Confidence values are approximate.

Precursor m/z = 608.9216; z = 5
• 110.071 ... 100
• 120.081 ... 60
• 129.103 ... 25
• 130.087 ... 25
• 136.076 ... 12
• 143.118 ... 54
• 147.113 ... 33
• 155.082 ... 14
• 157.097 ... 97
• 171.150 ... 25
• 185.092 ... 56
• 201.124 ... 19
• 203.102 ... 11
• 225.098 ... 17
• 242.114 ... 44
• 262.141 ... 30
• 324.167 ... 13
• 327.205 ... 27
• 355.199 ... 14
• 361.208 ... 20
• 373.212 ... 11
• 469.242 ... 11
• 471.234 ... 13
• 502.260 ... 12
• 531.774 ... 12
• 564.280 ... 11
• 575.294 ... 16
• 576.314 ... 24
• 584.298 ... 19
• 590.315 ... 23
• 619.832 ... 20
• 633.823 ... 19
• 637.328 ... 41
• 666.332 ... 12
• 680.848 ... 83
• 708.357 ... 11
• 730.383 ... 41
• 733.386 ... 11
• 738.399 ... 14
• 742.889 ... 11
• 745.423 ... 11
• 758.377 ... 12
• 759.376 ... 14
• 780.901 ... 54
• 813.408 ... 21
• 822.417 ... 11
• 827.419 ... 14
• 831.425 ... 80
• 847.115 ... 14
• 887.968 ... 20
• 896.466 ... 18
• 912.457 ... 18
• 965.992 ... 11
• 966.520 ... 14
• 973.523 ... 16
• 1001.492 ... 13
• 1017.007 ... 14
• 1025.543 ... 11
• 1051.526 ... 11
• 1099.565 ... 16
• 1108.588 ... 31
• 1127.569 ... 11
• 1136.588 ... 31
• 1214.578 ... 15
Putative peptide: SPGLFSVHPSTGVITTVSHYLDREVVDK 0.99
Modifications: none | Molecular formula: C136H214N36O43 | Mass error: +1.7 ppm | Intensity explained: 74% | Backbone bonds with an ion: 18 of 27 | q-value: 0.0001 | Taxon: Homo sapiens | Precursor neutral mass: 3039.572 Da
Ions assigned: 110.071 is imm(H) | 120.081 is imm(F) | 129.103 is y1-H2O | 130.087 is y1-NH3 | 136.076 is imm(Y) | 147.113 is y1 | 155.082 is internal PG | 157.097 is a2 | 185.092 is b2 | 201.124 is internal TV | 203.102 is internal TT | 225.098 is internal SH | 242.114 is b3 | 262.141 is y2 | 324.167 is internal SVH | 327.205 is a4 | 355.199 is b4 | 361.208 is y3 | 373.212 is y6²⁺ | 471.234 is internal FSVH | 502.260 is b5 | 575.294 is b12-H2O²⁺ | 584.298 is b12²⁺ | 633.823 is b13²⁺ | 637.328 is y10²⁺ | 680.848 is y11²⁺ | 730.383 is y12²⁺ | 745.423 is y6 | 780.901 is y13²⁺ | 822.417 is y14-H2O²⁺ | 831.425 is y14²⁺ | 847.115 is y23³⁺ | 887.968 is y15²⁺ | 973.523 is y8 | 1025.543 is b20-H2O²⁺ | 1051.526 is y19-NH3²⁺ | 1099.565 is y20-H2O²⁺ | 1108.588 is y20²⁺ | 1136.588 is y9

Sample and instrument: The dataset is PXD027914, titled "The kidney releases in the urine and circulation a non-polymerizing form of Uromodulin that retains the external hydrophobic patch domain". Sample source (organism): Homo sapiens. Experimental condition: material: urine; method: Orbitrap Exploris 480, FAIMS 3 compensation voltages, 180 min gradient. enzyme=trypsin. Tandem mass spectra were obtained by HCD.